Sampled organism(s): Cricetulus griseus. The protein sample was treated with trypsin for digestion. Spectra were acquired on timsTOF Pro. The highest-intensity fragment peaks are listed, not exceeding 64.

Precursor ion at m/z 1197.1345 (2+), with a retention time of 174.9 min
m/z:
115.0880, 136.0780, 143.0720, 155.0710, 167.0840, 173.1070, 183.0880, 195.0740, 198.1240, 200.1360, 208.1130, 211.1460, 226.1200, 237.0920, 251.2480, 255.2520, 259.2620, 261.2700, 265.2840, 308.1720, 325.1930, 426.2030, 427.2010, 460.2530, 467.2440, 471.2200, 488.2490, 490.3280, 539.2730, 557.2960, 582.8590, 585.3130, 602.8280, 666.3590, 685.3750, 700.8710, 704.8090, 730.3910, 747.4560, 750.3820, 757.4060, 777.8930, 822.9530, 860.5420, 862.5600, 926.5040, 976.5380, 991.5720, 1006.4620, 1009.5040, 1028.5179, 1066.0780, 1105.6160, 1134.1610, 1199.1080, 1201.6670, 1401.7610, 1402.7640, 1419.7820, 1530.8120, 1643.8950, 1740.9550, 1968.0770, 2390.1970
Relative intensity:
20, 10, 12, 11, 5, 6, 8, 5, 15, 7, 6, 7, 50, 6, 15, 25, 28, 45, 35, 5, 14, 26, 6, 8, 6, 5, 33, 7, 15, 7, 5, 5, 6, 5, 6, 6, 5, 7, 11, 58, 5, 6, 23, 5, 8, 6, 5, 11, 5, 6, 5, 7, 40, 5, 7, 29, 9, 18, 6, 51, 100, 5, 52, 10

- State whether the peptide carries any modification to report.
  Yes; a TMTpro tag on the N-terminus.

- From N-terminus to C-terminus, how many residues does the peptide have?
  Peptide length = 18 residues.

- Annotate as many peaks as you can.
  136.0780 -> imm. Y, 426.2030 -> y3, 488.2490 -> internal PQVY, 747.4560 -> b4, 750.3820 -> y6, 860.5420 -> b5, 991.5720 -> b6, 1105.6160 -> b7, 1402.7640 -> b10, 1530.8120 -> b11, 1643.8950 -> b12, 1740.9550 -> b13, 1968.0770 -> b15

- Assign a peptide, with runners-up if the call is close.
  1. [TMTpro]-TVLELMNPEAQLPQVYPF | very high, 99%

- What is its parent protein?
  Ras GTPase-activating-like protein IQGAP1 (I79_022378, G3IF62), residues 407 to 424; it is shared, with other genes numbering 1.